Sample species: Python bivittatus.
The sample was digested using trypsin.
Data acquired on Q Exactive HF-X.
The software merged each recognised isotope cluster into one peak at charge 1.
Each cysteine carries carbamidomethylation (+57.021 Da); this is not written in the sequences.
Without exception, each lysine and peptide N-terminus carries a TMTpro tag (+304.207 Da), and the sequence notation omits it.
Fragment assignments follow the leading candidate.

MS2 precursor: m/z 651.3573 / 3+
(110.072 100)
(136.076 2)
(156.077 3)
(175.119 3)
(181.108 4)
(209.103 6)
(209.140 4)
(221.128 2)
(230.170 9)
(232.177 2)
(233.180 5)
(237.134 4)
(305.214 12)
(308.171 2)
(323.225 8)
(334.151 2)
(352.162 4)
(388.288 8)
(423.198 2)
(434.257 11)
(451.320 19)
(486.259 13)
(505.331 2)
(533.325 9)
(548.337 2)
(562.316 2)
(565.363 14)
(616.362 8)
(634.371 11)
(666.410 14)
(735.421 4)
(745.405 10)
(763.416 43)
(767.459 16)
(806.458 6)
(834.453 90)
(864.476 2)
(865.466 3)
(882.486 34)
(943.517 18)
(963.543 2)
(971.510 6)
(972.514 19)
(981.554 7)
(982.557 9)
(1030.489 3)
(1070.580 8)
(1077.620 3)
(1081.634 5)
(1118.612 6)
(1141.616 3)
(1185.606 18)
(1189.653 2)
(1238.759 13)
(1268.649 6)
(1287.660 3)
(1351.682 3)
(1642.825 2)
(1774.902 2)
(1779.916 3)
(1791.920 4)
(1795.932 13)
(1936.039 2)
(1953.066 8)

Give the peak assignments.
y1 +K (451.320), y2 +N (565.363), y3 +T (666.410), y4 +T (767.459), y5 +D (882.486), y6 +V (981.554), y7 +H (1118.612), y8 +A (1189.653), b1 +E (434.257), b2 +V (533.325), b3 +T (634.371), b4 +E (763.416), b5 +A (834.453), b6 +H (971.510), b6++ (486.259), b7 +V (1070.580), b8 +D (1185.606), y2-NH3 (548.337), y5-H2O (864.476), y5-NH3 (865.466), y6-H2O (963.543), b3-H2O (616.362), b4-H2O (745.405), b9-H2O (1268.649), a2 (505.331), a4 (735.421), a5 (806.458), a6 (943.517), int(AH-CO) (181.108), int(AH) (209.103), int(HV-CO) (209.140), int(HV) (237.134), int(AHV) (308.171), int(HVD) (352.162), int(AHVD) (423.198), imm(H) (110.072), tag ion (305.214)

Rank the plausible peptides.
EVTEAHVDTTNK (confidence 0.99)

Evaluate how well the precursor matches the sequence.
The calculated m/z is 651.3575, so the error is -0.4 ppm.

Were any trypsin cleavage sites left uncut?
There are none.